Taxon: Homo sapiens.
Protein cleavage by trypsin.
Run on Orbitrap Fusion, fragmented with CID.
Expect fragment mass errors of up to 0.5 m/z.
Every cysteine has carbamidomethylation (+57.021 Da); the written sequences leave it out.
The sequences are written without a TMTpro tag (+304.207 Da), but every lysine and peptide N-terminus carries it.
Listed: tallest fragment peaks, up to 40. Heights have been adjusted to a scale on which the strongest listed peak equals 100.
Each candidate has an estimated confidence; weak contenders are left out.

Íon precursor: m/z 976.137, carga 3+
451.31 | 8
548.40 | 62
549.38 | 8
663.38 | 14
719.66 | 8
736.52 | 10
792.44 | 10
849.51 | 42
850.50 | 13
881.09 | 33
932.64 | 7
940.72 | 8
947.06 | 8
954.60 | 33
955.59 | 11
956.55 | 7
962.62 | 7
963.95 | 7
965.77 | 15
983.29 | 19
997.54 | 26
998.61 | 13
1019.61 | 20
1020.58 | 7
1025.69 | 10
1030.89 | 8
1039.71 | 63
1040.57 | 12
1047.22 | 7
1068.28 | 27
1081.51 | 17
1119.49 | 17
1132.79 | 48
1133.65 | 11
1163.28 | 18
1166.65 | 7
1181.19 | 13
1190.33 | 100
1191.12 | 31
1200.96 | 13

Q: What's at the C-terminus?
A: K, lysine.

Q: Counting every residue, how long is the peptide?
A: The peptide is 20 residues long.

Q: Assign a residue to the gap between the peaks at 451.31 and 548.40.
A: Observed difference: 97.09. Matching residue: proline (P). Residue mass: 97.05.

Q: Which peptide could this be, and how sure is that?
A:
  HDYNYPYVDSSDFGLGEDPK: 0.99

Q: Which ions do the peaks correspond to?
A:
  451.31 y1
  548.40 y2
  549.38 y2 M+1
  663.38 y3
  736.52 b9^2
  792.44 y4
  849.51 y5
  850.50 y5 M+1
  881.09 b12^2
  954.60 b13^2
  962.62 y6
  965.77 y15^2
  983.29 b14^2
  997.54 b5
  998.61 b5 M+1
  1019.61 y7
  1020.58 y7 M+1
  1039.71 b15^2
  1047.22 y16^2
  1068.28 b16^2
  1132.79 b17^2
  1166.65 y8
  1181.19 b18-H2O^2
  1190.33 b18^2

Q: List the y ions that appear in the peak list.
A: y1, y2, y3, y4, y5, y6, y7, y8, y15 and y16.